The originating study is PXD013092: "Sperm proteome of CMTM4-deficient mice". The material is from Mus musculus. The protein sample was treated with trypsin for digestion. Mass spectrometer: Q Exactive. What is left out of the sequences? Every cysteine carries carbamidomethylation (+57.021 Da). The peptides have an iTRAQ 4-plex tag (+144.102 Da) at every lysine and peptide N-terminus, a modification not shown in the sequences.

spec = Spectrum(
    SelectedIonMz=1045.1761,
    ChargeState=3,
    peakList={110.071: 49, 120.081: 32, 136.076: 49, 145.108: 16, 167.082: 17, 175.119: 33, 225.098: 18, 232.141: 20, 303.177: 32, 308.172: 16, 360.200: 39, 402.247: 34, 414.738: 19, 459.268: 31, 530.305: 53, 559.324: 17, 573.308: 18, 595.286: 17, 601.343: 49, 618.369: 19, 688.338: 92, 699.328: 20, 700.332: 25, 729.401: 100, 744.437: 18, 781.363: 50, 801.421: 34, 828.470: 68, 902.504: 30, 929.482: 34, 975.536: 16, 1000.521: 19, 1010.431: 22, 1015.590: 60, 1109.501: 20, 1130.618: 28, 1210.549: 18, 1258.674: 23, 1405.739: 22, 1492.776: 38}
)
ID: SVAQAQVFGAGYPSLATMTVNDWYEQR
Assignment confidence: 99%
Close rivals: none
Mods: only the fixed ones
Elemental formula: C137[13C]3H209N36[15N]O43S
Calculated mass: 3132.5097 Da
Precursor mass error: -1.0 ppm
Share of listed intensity explained: 48%
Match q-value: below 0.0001
From protein: Immunoglobulin-binding protein 1b (Igbp1b, Q9QZ29)
Residues: 250-276
Neutral mass: 3132.506 Da
Residues whose order the peaks leave open: V2-A3, G9-M18, N21-D22, Y24-E25
Interpreted peaks:
  175.119 y1
  303.177 y2
  595.286 y4
  781.363 y5
  1010.431 y7
  1109.501 y8
  1210.549 y9
  232.141 b1
  402.247 b3
  530.305 b4
  601.343 b5
  729.401 b6
  828.470 b7
  975.536 b8
  120.081 Imm-F
  136.076 Imm-Y
  145.108 whole tag